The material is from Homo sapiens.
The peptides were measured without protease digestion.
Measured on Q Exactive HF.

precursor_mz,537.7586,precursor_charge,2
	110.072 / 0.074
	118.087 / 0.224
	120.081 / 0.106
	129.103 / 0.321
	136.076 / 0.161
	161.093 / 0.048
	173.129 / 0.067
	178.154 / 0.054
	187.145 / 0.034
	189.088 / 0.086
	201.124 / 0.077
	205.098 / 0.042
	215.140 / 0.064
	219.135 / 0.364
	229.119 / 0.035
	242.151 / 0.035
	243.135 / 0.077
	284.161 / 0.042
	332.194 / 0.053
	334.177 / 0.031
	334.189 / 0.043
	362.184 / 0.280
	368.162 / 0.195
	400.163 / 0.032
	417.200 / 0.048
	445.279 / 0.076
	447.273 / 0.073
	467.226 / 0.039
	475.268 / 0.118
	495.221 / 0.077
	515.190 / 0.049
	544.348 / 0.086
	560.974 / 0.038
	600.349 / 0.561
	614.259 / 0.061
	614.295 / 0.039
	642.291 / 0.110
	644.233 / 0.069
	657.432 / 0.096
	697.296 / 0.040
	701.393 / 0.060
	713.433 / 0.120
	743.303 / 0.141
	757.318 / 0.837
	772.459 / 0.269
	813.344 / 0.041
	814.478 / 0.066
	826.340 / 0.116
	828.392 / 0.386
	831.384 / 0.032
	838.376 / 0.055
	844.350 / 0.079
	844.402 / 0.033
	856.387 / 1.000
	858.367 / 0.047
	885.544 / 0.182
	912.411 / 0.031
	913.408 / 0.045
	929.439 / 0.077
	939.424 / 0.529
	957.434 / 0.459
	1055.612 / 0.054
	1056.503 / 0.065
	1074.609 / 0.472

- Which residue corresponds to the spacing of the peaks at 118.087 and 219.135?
  The residue matching the gap of 101.048 is threonine (T), residue mass 101.048.

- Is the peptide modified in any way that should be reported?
  None to report.

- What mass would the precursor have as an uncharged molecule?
  Multiplying (m/z − 1.00728) by 2 gives a neutral mass of 1073.503 Da.

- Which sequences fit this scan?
  IEDHFDVTV
How sure: 99%

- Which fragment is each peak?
  110.072 (Imm-H), 118.087 (y1), 120.081 (Imm-F), 201.124 (y2-H2O), 215.140 (a2), 219.135 (y2), 243.135 (b2), 400.163 (int DHF), 467.226 (a4), 495.221 (b4), 515.190 (int DHFD), 614.295 (a5), 642.291 (b5), 757.318 (b6), 828.392 (a7), 838.376 (b7-H2O), 856.387 (b7), 929.439 (a8), 939.424 (b8-H2O), 957.434 (b8)